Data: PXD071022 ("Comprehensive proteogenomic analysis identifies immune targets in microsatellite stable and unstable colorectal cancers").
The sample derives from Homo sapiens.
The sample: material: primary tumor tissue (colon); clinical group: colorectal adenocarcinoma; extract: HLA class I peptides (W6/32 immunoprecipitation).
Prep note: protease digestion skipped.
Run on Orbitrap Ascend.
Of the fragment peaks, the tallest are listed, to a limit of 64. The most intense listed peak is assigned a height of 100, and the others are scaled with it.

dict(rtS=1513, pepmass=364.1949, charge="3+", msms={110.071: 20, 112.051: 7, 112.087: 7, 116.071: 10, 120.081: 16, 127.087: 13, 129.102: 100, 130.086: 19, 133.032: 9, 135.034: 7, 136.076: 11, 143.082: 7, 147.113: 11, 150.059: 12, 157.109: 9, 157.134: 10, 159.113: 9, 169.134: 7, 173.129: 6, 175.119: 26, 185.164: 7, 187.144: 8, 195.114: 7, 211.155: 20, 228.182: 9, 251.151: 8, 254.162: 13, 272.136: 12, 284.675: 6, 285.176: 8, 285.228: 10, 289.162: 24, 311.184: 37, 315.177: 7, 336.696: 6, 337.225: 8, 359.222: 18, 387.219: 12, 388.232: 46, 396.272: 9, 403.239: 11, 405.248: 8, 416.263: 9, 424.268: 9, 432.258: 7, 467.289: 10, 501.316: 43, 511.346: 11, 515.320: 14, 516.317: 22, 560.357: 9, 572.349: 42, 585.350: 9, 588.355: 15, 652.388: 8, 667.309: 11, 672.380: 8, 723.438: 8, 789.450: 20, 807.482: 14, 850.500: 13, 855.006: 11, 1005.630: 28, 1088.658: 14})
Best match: RPGLGSKTGSM
Conf.: very likely
Formula: C44H79N15O15S
Calculated mass: 1089.5601 Da
Protein: Chromodomain-helicase-DNA-binding protein 4 (CHD4, Q14839)
Species: Homo sapiens
Precursor neutral mass: 1089.563 Da
Marked peaks: R-NH3 immonium 112.087; y1+ 150.059; b2+ 254.162; b3+ 311.184; a4+ 396.272; b4+ 424.268; y7+ 667.309
Likely co-fragmented peptide: RVMKALVNR (3+, m/z 362.89): y1+ 175.119; y2+ 289.162; b3+ 387.219; y3+ 388.232; y4+ 501.316; y5+ 572.349